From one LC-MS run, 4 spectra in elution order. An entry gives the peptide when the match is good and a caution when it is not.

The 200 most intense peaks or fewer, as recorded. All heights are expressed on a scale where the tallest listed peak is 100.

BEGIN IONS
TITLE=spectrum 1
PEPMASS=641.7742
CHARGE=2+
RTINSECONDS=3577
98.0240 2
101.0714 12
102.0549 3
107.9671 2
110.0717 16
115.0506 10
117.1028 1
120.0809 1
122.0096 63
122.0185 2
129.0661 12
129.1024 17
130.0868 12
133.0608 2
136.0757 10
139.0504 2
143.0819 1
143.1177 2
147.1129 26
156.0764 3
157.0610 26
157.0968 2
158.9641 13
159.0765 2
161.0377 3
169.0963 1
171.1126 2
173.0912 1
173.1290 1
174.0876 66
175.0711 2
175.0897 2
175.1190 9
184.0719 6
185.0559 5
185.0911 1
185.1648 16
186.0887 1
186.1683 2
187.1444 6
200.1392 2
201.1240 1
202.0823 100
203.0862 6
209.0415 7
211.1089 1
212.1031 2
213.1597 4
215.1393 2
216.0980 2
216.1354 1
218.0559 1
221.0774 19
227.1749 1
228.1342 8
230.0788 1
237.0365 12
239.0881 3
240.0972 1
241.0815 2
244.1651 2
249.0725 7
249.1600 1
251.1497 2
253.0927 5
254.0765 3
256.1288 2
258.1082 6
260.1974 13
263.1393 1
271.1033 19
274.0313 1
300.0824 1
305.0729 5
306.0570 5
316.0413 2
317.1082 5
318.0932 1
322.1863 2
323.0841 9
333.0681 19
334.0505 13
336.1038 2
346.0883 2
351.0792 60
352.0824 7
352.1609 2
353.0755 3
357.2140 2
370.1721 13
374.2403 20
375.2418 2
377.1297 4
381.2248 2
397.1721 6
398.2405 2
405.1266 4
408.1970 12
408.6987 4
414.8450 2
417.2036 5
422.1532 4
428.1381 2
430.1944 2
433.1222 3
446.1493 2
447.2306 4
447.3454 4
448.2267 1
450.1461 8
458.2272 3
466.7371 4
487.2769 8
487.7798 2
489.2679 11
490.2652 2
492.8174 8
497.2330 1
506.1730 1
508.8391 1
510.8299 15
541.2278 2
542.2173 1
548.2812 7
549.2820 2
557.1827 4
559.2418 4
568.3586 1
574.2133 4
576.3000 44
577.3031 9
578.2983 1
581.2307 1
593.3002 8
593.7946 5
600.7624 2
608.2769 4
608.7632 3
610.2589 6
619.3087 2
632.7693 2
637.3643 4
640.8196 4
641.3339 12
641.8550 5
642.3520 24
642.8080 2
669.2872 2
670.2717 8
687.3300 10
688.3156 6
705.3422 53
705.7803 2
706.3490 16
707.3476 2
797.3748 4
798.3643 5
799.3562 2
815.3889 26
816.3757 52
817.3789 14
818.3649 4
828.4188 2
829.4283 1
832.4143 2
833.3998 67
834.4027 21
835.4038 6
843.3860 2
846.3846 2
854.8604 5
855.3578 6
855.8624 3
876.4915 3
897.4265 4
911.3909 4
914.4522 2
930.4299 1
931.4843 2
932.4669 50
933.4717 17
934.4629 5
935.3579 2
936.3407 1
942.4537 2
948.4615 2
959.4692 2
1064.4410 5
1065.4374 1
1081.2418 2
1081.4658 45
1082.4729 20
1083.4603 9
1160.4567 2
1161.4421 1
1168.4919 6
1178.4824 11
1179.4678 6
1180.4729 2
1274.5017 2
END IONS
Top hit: NSC[Methylthio]VQQ[Deamidated]SDNLK
Est. probability: 99%
Alternative assignments: -
Share of listed intensity explained: 62%
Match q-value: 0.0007
From protein: PHD finger protein 3 (PHF3, Q92576)
Organism: Homo sapiens
Order taken from the database: none
Fragment annotation: y(1) (147.11) | y(2) (260.20) | y(3) (374.24) | y(4) (489.27) | y(5) (576.30) | y(6) (705.34) | y(7) (833.40) | y(7)^2 (417.20) | y(8) (932.47) | y(8)^2 (466.74) | y(9) (1081.47) | y(10) (1168.49) | b(2) (202.08) | b(3) (351.08) | b(4) (450.15) | y(1)-H2O (129.10) | y(1)-NH3 (130.09) | y(3)-NH3 (357.21) | y(6)-H2O (687.33) | y(6)-NH3 (688.32) | y(7)-H2O (815.39) | y(7)-NH3 (816.38) | y(7)-H2O^2 (408.20) | y(8)-H2O (914.45) | y(8)-NH3^2 (458.23) | y(9)-NH3 (1064.44) | b(2)-H2O (184.07) | b(2)-NH3 (185.06) | b(3)-H2O (333.07) | b(3)-NH3 (334.05) | b(4)-NH3 (433.12) | a(2) (174.09) | a(3) (323.08) | a(4) (422.15) | p-H2O^2 (632.77) | internal-VQ-CO (200.14) | internal-SC[Methylthio]-CO (209.04) | internal-C[Methylthio]V-CO (221.08) | internal-VQ (228.13) | internal-DN (230.08) | internal-SC[Methylthio] (237.04) | internal-C[Methylthio]V (249.07) | internal-QQ[Deamidated] (258.11) | internal-SDN (317.11) | internal-SC[Methylthio]V-H2O (318.09) | internal-SC[Methylthio]V (336.10) | internal-C[Methylthio]VQ (377.13) | internal-SDNL (430.19) | internal-Q[Deamidated]SDN (446.15) | internal-C[Methylthio]VQQ[Deamidated] (506.17) | imm Q (101.07) | a(2) isotope (175.09) | b(2) isotope (203.09) | b(3) isotope (352.08) | y(3) isotope (375.24) | y(7)-H2O^2 isotope (408.70) | y(5) isotope (577.30) | y(6) isotope (706.35) | y(6) 2nd isotope (707.35) | y(7)-NH3 isotope (817.38) | y(7) isotope (834.40) | y(7) 2nd isotope (835.40) | y(8) isotope (933.47) | y(9)-NH3 isotope (1065.44) | y(9) isotope (1082.47)

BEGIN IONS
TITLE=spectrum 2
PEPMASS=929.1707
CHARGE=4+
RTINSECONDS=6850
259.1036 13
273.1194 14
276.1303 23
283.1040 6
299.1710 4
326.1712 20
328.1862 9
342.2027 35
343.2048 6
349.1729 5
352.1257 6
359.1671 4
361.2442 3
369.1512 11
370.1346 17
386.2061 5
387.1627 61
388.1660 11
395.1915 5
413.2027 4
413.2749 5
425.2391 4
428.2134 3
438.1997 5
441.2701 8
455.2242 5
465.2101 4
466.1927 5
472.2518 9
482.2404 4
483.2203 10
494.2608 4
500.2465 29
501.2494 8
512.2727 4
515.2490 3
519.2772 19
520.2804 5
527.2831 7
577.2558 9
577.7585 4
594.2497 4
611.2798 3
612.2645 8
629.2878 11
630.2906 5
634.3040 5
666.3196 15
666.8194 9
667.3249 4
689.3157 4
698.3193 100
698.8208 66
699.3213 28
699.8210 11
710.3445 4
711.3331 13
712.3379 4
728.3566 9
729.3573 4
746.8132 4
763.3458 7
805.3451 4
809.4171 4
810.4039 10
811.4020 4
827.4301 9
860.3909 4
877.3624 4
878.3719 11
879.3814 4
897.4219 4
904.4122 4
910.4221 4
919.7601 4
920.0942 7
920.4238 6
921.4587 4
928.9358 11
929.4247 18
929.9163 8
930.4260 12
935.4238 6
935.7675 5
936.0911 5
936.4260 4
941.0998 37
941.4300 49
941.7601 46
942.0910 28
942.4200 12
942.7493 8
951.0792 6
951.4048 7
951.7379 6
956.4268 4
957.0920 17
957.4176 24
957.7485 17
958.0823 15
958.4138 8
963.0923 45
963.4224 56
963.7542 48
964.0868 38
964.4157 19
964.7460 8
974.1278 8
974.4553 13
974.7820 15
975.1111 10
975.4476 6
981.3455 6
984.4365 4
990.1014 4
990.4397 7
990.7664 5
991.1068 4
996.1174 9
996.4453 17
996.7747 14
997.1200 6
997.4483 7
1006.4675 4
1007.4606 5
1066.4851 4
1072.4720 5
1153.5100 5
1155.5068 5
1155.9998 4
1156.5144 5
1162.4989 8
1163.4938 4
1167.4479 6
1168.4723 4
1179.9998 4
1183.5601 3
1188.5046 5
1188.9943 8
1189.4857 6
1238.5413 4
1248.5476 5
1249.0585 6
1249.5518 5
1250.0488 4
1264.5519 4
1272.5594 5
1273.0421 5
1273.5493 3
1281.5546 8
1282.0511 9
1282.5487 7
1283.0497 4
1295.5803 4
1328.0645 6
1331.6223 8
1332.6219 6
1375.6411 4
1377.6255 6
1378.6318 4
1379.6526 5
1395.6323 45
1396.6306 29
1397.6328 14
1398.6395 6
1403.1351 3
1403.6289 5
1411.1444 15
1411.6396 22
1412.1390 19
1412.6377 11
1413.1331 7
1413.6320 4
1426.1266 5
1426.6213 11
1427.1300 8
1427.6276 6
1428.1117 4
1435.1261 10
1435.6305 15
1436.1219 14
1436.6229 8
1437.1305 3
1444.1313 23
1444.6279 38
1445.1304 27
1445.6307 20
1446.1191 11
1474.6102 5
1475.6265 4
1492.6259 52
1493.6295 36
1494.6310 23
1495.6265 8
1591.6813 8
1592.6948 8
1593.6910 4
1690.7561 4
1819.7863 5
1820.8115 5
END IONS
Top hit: NSGQIEVVPEVSVSSSHSSVSSC[Trioxidation]LEMKDEDGLDSK
Est. probability: 35%
Alternative assignments: -
Fragment annotation: y(3) (349.17) | y(5) (519.28) | y(6) (634.30) | y(7) (763.35) | y(8) (878.37) | y(9) (1006.47) | y(12) (1379.65) | y(22)^2 (1188.50) | y(24)^2 (1281.55) | y(27)^2 (1444.13) | y(27)^3 (963.09) | y(28)^3 (996.12) | b(3) (259.10) | b(4) (387.16) | b(5) (500.25) | b(6) (629.29) | b(7) (728.36) | b(8) (827.43) | b(28)^3 (984.44) | y(11)-H2O (1248.55) | y(24)-NH3^2 (1273.04) | y(27)-H2O^2 (1435.13) | b(4)-H2O (369.15) | b(4)-NH3 (370.13) | b(5)-H2O (482.24) | b(5)-NH3 (483.22) | b(6)-H2O (611.28) | b(6)-NH3 (612.26) | b(7)-H2O (710.34) | b(7)-NH3 (711.33) | b(8)-H2O (809.42) | b(8)-NH3 (810.40) | a(4) (359.17) | a(5) (472.25) | internal-SGQ (273.12) | internal-GQI (299.17) | internal-VPE (326.17) | internal-EVV (328.19) | internal-IEV (342.20) | internal-SGQI (386.21) | internal-PEVS (413.20) | internal-EVVP (425.24) | internal-GQIE (428.21) | internal-IEVV (441.27) | internal-PEVSV (512.27) | internal-IEV isotope (343.20) | b(4) isotope (388.17) | b(5) isotope (501.25) | y(5) isotope (520.28) | b(6) isotope (630.29) | b(7)-NH3 isotope (712.34) | b(7) isotope (729.36) | b(8)-NH3 isotope (811.40) | y(8) isotope (879.38) | y(27)^3 isotope (963.42) | y(27)^3 2nd isotope (963.75) | y(27)^3 3rd isotope (964.09) | y(28)^3 isotope (996.45) | y(28)^3 2nd isotope (996.77) | y(11)-H2O isotope (1249.55) | y(24)-NH3^2 isotope (1273.55) | y(24)^2 isotope (1282.05) | y(24)^2 2nd isotope (1282.55) | y(24)^2 3rd isotope (1283.05) | y(27)-H2O^2 isotope (1435.63) | y(27)-H2O^2 2nd isotope (1436.12) | y(27)-H2O^2 3rd isotope (1436.62) | y(27)^2 isotope (1444.63) | y(27)^2 2nd isotope (1445.13) | y(27)^2 3rd isotope (1445.63)

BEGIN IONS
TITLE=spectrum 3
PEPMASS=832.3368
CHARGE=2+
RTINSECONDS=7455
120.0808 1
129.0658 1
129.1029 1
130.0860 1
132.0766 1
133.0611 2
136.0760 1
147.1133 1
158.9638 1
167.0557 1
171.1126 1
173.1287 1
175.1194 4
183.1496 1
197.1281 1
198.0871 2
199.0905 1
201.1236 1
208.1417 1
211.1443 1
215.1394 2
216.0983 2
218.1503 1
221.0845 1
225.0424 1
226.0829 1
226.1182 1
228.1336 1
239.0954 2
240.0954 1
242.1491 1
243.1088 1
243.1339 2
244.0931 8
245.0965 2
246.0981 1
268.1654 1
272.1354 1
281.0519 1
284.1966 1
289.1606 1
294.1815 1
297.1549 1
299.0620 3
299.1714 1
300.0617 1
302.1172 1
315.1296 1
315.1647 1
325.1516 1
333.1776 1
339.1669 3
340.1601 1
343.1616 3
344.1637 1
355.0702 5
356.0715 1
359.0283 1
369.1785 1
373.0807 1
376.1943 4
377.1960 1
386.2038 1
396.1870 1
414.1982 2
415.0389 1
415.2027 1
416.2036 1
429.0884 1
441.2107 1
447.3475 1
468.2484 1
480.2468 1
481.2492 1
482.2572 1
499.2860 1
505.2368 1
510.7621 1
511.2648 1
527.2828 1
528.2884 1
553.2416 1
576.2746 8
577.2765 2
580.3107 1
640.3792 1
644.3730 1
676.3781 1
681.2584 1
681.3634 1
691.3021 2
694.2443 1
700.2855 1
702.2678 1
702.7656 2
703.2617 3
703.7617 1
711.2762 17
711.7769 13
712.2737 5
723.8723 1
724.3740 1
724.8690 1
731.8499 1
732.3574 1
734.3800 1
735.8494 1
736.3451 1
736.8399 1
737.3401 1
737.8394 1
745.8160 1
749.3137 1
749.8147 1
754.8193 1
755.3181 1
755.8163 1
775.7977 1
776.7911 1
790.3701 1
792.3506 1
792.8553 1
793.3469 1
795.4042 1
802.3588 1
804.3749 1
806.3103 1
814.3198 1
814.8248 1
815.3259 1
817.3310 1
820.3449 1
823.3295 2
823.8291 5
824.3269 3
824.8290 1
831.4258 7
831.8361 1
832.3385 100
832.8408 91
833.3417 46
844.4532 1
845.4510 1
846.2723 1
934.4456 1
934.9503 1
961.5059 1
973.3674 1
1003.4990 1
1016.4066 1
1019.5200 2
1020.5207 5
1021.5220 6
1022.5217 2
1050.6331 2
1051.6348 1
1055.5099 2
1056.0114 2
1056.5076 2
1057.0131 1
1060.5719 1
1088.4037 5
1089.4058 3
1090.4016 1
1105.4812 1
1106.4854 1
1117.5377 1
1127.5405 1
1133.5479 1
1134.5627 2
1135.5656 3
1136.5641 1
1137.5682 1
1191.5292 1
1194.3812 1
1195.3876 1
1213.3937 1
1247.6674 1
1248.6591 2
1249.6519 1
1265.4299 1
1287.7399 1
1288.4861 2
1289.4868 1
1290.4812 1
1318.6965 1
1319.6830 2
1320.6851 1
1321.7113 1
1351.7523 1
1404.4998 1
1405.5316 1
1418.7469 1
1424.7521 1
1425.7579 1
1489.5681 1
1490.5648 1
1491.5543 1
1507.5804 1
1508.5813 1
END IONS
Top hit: no confident match

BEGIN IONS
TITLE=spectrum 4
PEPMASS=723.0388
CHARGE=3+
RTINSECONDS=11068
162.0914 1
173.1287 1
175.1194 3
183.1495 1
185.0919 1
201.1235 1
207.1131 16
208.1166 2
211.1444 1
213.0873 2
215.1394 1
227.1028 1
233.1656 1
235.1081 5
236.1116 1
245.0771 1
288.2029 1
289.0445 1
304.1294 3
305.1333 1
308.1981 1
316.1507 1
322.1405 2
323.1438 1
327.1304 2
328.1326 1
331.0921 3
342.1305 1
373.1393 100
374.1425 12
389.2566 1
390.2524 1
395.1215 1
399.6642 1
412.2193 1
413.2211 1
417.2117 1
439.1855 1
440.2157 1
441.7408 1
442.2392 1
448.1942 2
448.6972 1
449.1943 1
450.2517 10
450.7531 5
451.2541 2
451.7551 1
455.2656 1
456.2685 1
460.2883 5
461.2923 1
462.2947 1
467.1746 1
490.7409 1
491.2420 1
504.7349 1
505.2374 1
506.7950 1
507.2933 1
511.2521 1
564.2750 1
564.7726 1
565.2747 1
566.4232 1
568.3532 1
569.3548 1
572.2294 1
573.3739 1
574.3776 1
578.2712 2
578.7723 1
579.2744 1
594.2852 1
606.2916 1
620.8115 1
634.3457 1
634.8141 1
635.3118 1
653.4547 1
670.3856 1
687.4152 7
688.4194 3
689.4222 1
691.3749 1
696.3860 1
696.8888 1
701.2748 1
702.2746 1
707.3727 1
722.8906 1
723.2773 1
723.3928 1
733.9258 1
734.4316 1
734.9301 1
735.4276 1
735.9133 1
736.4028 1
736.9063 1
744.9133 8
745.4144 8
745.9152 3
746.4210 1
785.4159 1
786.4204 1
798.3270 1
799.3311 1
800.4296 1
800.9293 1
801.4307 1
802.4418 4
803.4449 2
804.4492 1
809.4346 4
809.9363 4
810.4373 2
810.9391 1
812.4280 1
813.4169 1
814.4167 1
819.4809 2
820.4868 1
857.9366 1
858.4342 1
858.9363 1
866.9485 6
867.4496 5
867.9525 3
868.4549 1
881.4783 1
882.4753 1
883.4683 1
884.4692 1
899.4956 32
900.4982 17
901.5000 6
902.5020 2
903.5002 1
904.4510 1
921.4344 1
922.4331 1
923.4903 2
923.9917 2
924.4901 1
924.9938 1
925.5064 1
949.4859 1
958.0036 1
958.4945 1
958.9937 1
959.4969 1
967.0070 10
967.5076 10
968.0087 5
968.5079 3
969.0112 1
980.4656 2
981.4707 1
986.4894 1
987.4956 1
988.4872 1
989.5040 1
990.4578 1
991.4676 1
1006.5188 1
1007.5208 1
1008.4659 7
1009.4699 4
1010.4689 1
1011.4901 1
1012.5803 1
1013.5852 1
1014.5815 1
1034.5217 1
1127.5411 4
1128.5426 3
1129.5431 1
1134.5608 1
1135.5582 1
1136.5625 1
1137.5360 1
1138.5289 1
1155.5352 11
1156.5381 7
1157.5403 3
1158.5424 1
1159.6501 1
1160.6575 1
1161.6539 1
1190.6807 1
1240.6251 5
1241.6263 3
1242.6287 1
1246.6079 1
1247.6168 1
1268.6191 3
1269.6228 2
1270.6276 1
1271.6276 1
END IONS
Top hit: SFSLDEPPLFIPDNIATIR and a sodium ion in place of a proton (+21.982 Da), position not fixed by the fragments
Est. probability: 90%
Alternative assignments: -
From protein: PHD finger protein 3 (PHF3, Q92576)
Organism: Homo sapiens
Fragment annotation: y(1) (175.12) | y(2) (288.20) | y(4) (460.29) | y(5) (573.37) | y(6) (687.42) | y(7) (802.44) | y(8) (899.50) | y(8)^2 (450.25) | y(9) (1012.58) | y(9)^2 (506.80) | y(10) (1159.65) | y(13)^2 (733.93) | y(14)^2 (809.43) | y(15)^2 (866.95) | y(16)^2 (923.49) | y(17)^2 (967.01) | b(2) (235.11) | b(3) (322.14) | b(6) (701.27) | b(7) (798.33) | b(9) (1008.47) | b(10) (1155.54) | b(11) (1268.62) | y(6)-NH3 (670.39) | y(7)-NH3 (785.42) | y(8)-H2O (881.48) | y(8)-NH3 (882.48) | y(8)-NH3^2 (441.74) | y(14)-H2O^2 (800.43) | y(15)-H2O^2 (857.94) | y(15)-NH3^2 (858.43) | y(17)-H2O^2 (958.00) | y(17)-NH3^2 (958.49) | b(3)-H2O (304.13) | b(4)-H2O (417.21) | b(9)-H2O (990.46) | a(2) (207.11) | a(9) (980.47) | a(10) (1127.54) | a(11) (1240.63) | internal-SL-CO (173.13) | internal-PL-CO (183.15) | internal-PD-CO (185.09) | internal-SL (201.12) | internal-PL (211.14) | internal-PD (213.09) | internal-TI (215.14) | internal-PPL (308.20) | internal-SLD (316.15) | internal-PDN (327.13) | internal-IPDN (440.22) | internal-PPLF (455.27) | internal-SLDE[Cation:Na] (467.17) | internal-PDNIA (511.25) | internal-PPLFI (568.35) | a(2) isotope (208.12) | b(2) isotope (236.11) | b(3)-H2O isotope (305.13) | b(3) isotope (323.14) | internal-PDN isotope (328.13) | y(8)-NH3^2 isotope (442.24) | y(8)^2 isotope (450.75) | y(8)^2 2nd isotope (451.25) | y(8)^2 3rd isotope (451.76) | internal-PPLF isotope (456.27) | y(4) isotope (461.29) | y(4) 2nd isotope (462.29) | y(9)^2 isotope (507.29) | internal-PPLFI isotope (569.35) | y(5) isotope (574.38) | y(6) isotope (688.42) | y(6) 2nd isotope (689.42) | b(6) isotope (702.27) | y(13)^2 isotope (734.43) | y(13)^2 2nd isotope (734.93) | y(13)^2 3rd isotope (735.43) | y(7)-NH3 isotope (786.42) | b(7) isotope (799.33) | y(14)-H2O^2 isotope (800.93) | y(14)-H2O^2 2nd isotope (801.43) | y(7) isotope (803.44) | y(7) 2nd isotope (804.45) | y(14)^2 isotope (809.94) | y(14)^2 2nd isotope (810.44) | y(14)^2 3rd isotope (810.94) | y(15)-NH3^2 isotope (858.94) | y(15)^2 isotope (867.45) | y(15)^2 2nd isotope (867.95) | y(15)^2 3rd isotope (868.45) | y(8) isotope (900.50) | y(8) 2nd isotope (901.50) | y(8) 3rd isotope (902.50) | y(16)^2 isotope (923.99) | y(16)^2 2nd isotope (924.49) | y(16)^2 3rd isotope (924.99) | y(17)-NH3^2 isotope (958.99) | y(17)-NH3^2 2nd isotope (959.50) | y(17)^2 isotope (967.51) | y(17)^2 2nd isotope (968.01) | y(17)^2 3rd isotope (968.51) | a(9) isotope (981.47) | b(9)-H2O isotope (991.47) | b(9) isotope (1009.47) | b(9) 2nd isotope (1010.47) | y(9) isotope (1013.59) | y(9) 2nd isotope (1014.58) | a(10) isotope (1128.54) | a(10) 2nd isotope (1129.54) | b(10) isotope (1156.54) | b(10) 2nd isotope (1157.54) | b(10) 3rd isotope (1158.54) | y(10) isotope (1160.66) | y(10) 2nd isotope (1161.65) | a(11) isotope (1241.63) | a(11) 2nd isotope (1242.63) | b(11) isotope (1269.62) | b(11) 2nd isotope (1270.63) | b(11) 3rd isotope (1271.63)

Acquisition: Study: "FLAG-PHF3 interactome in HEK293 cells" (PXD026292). The sample originates from Homo sapiens. Proteins were cut into peptides with trypsin. Instrument used: Q Exactive. Fragmentation used: HCD.